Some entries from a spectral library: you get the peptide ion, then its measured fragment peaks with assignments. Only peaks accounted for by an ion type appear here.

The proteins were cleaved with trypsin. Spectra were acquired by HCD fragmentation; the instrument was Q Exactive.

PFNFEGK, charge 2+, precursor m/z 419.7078
> 741.353 52 <y6>,
> 594.285 40 <y5>,
> 577.257 14 <y5-17>,
> 576.279 4 <y5-18>,
> 506.238 6 <b4>,
> 480.243 34 <y4>,
> 478.241 9 <a4>,
> 462.234 7 <y4-18>,
> 409.186 15 <int(FNF)>,
> 391.162 12 <int(NFE)>,
> 359.171 27 <b3>,
> 334.139 5 <int(FEG)>,
> 333.176 33 <y3>,
> 315.166 36 <y3-18>,
> 245.127 26 <b2>,
> 217.133 100 <a2>,
> 204.134 81 <y2>,
> 187.107 10 <y2-17>,
> 186.124 28 <y2-18>,
> 147.112 32 <y1>,
> 130.086 31 <y1-17>,
> 129.102 73 <y1-18>,
> 120.081 70 <imm. F>
Estimated probability: 99%

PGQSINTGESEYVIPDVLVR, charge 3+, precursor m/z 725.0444
> 1362.601 5 <b13>,
> 1263.543 10 <b12>,
> 1246.517 4 <b12-17>,
> 1100.485 20 <b11>,
> 1082.468 6 <b11-18>,
> 1073.634 5 <y9>,
> 953.418 4 <b10-18>,
> 910.566 10 <y8>,
> 884.406 8 <b9>,
> 867.375 4 <b9-17>,
> 811.502 29 <y7>,
> 698.421 100 <y6>,
> 601.364 11 <y5>,
> 597.300 6 <b6>,
> 486.338 32 <y4>,
> 483.256 5 <b5>,
> 465.243 6 <b5-18>,
> 425.239 4 <int(VIPD)>,
> 402.163 3 <int(NTGE)>,
> 370.169 4 <b4>,
> 349.713 20 <y6^2+>,
> 312.153 3 <int(PDV)>,
> 283.140 9 <b3>,
> 213.087 3 <int(PD)>,
> 175.119 12 <y1>,
> 136.076 68 <imm. Y>
Estimated probability: 99%

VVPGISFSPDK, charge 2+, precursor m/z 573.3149
> 947.480 49 <y9>,
> 929.462 5 <y9-18>,
> 850.429 74 <y8>,
> 832.416 6 <y8-18>,
> 793.405 29 <y7>,
> 680.325 71 <y6>,
> 593.291 17 <y5>,
> 589.298 10 <int(PGISFS)>,
> 575.280 4 <y5-18>,
> 502.261 5 <int(PGISF)>,
> 474.244 87 <y9^2+>,
> 465.242 4 <y9-18^2+>,
> 446.223 31 <y4>,
> 428.210 4 <y4-18>,
> 359.193 66 <y3>,
> 355.197 9 <int(PGIS)>,
> 341.179 9 <y3-18>,
> 300.118 4 <int(SPD)>,
> 296.196 4 <b3>,
> 268.165 20 <int(PGI)>,
> 262.141 7 <y2>,
> 258.143 5 <int(GIS)>,
> 244.129 4 <y2-18>,
> 213.086 9 <int(PD)>,
> 201.123 12 <int(IS)>,
> 199.144 30 <b2>,
> 171.149 100 <a2>,
> 171.112 6 <int(GI)>,
> 155.081 96 <int(PG)>,
> 147.113 32 <y1>,
> 143.118 12 <int(GI-28)>,
> 130.086 14 <y1-17>,
> 129.102 36 <y1-18>,
> 127.086 17 <int(PG-28)>,
> 120.081 20 <imm. F>
Estimated probability: 99%

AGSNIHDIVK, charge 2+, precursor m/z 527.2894
> 808.397 3 <b8>,
> 780.398 2 <a8>,
> 724.433 3 <y6>,
> 695.315 4 <b7>,
> 611.353 7 <y5>,
> 580.277 3 <b6>,
> 491.770 2 <y9^2+>,
> 474.291 4 <y4>,
> 465.245 3 <int(HDIV)>,
> 425.213 8 <b5-18>,
> 366.178 4 <int(IHD)>,
> 359.263 2 <y3>,
> 348.164 2 <b7^2+>,
> 330.139 2 <b4>,
> 312.130 2 <b4-18>,
> 246.181 3 <y2>,
> 229.154 100 <y2-17>,
> 216.098 3 <b3>,
> 198.087 2 <b3-18>,
> 147.112 11 <y1>,
> 130.086 11 <y1-17>,
> 129.102 16 <y1-18>,
> 129.066 4 <b2>,
> 110.071 7 <imm. H>
Estimated probability: 99%

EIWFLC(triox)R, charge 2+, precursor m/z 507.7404
> 586.264 14 <y4>,
> 439.196 20 <y3>,
> 411.198 7 <b3-18>,
> 326.113 50 <y2>,
> 243.131 5 <b2>,
> 215.138 41 <a2>,
> 175.118 100 <y1>,
> 159.091 59 <imm. W>,
> 158.092 4 <y1-17>,
> 120.081 18 <imm. F>
Estimated probability: 90%

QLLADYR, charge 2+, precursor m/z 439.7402
> 750.408 3 <y6>,
> 637.328 27 <y5>,
> 524.242 24 <y4>,
> 523.285 9 <b5-18>,
> 453.207 11 <y3>,
> 436.181 2 <y3-17>,
> 430.734 6 <p-18^2+>,
> 408.261 3 <b4-18>,
> 338.181 100 <y2>,
> 337.223 4 <b3-18>,
> 321.155 5 <y2-17>,
> 300.152 2 <int(LAD)>,
> 242.151 4 <b2>,
> 225.122 3 <b2-17>,
> 224.139 16 <b2-18>,
> 214.155 15 <a2>,
> 185.128 3 <int(LA)>,
> 175.119 23 <y1>,
> 158.092 7 <y1-17>,
> 157.133 5 <int(LA-28)>,
> 136.075 8 <imm. Y>,
> 112.087 6 <imm. R-17>
Estimated probability: 99%